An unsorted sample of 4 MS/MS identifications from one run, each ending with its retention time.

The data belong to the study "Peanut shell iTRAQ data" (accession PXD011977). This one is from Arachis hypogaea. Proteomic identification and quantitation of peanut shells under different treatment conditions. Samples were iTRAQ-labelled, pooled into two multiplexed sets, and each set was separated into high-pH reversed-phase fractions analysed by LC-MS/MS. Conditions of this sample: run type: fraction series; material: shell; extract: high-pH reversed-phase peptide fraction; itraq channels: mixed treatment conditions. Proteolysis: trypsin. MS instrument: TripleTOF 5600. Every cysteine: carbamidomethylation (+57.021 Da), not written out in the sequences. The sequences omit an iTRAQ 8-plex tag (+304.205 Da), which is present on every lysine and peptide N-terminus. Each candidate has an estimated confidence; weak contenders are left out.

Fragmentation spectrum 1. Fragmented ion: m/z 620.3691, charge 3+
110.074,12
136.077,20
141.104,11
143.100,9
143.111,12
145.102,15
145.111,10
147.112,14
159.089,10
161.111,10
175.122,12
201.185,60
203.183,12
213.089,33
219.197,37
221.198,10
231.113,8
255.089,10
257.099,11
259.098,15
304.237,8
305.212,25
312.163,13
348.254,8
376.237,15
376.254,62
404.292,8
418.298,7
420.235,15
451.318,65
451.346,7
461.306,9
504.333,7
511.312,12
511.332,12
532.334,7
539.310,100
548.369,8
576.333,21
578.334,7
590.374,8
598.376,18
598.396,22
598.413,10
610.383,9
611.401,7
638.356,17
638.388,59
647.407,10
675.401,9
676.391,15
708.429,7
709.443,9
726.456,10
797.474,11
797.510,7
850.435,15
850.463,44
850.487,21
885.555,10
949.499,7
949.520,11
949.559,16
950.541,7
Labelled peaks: y(1) +K at 451.318, y(2) +F at 598.396, y(3) +Q at 726.456, y(4) +A at 797.474, b(1) +A at 376.254, b(2) +Y at 539.310, b(3) +V at 638.388, b(5) +PD at 850.463, b(6) +V at 949.520, a(1) at 348.254, a(2) at 511.312, a(3) at 610.383, immonium Y at 136.077, intact tag at 305.212
Candidates, best first:
1. AYVPDVLAQFK: 99%
RT (min): 40.5

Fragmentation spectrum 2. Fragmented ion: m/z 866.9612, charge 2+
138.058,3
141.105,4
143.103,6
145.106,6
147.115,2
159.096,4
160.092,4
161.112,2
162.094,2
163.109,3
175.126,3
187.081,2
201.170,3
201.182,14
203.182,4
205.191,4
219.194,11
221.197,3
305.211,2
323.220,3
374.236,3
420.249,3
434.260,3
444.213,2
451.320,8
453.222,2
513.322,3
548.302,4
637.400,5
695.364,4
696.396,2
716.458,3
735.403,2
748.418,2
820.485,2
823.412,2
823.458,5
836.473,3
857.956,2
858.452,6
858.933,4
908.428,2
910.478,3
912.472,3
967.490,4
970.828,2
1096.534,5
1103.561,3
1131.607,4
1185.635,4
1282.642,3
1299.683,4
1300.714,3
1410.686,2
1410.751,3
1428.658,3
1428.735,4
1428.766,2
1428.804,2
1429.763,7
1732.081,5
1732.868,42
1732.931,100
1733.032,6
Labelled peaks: y(1) +K at 451.320, y(2) +W at 637.400, y(4) +GE at 823.458, y(5) +S at 910.478, y(7) +FQ at 1185.635, y(8) +N at 1299.683, b(1) +E at 434.260, b(2) +N at 548.302, b(3) +F at 695.364, b(4) +Q at 823.412, b(6) +SG at 967.490, b(7) +E at 1096.534, y(3)-H2O at 748.418, y(8)-NH3 at 1282.642, precursor-H2O^2 at 857.956, precursor-NH3^2 at 858.452, precursor at 1732.931, immonium W at 159.096
Candidates, best first:
1. ENFQSGEWK: 99%
RT (min): 14.1

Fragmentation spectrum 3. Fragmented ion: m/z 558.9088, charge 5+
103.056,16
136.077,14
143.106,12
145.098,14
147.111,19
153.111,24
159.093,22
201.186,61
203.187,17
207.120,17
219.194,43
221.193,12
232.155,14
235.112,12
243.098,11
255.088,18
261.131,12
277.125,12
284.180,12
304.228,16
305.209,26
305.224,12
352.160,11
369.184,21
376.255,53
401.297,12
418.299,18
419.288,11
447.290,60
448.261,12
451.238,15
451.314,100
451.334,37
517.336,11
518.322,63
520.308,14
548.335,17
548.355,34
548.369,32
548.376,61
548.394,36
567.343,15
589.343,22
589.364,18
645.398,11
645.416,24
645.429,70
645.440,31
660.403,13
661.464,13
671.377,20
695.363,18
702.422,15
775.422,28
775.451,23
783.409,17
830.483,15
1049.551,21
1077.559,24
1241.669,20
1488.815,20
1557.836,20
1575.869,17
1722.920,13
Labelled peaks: y(1) +K at 451.314, y(2) +P at 548.369, y(3) +P at 645.429, b(1) +A at 376.255, b(2) +A at 447.290, b(3) +A at 518.322, b(4) +A at 589.364, b(5) +A at 660.403, b(6) +D at 775.422, b(11)^2 at 671.377, b(12) +F at 1488.815, b(13) +S at 1575.869, b(14) +F at 1722.920, b(13)-H2O at 1557.836, a(2) at 419.288
Candidates, best first:
1. AAAAADPDRVVFSFEFFPPK: 99%
RT (min): 46.4

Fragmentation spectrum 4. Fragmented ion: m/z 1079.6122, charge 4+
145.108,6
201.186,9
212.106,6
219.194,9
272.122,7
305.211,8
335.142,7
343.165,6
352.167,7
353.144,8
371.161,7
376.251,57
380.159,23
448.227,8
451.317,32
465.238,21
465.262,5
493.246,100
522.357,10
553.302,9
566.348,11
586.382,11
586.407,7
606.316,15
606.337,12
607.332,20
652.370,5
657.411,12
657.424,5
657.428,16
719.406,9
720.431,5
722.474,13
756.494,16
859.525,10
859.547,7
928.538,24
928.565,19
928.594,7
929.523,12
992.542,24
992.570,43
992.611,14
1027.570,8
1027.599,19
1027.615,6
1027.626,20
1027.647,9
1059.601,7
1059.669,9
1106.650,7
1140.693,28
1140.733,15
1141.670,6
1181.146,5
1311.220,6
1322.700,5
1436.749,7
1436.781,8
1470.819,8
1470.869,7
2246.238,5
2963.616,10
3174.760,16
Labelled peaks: y(1) +K at 451.317, y(2) +A at 522.357, y(4) +SL at 722.474, y(5) +H at 859.525, y(11) at 1470.869, y(15) at 2246.238, y(16)^2 +D at 1181.146, y(18)^2 +FL at 1311.220, y(22) at 2963.616, b(1) +A at 376.251, b(3) +PI at 586.382, b(4) +A at 657.424, b(5) +V at 756.494, b(7) +GD at 928.538, b(8) +V at 1027.615, b(9) +I at 1140.693, y(8)-NH3 at 1141.670, internal-VGD at 272.122, intact tag at 305.211
Candidates, best first:
1. APIAVGDVIPDGTLAFLDNDNKPQSVSIHSLAK: 99%
RT (min): 45.1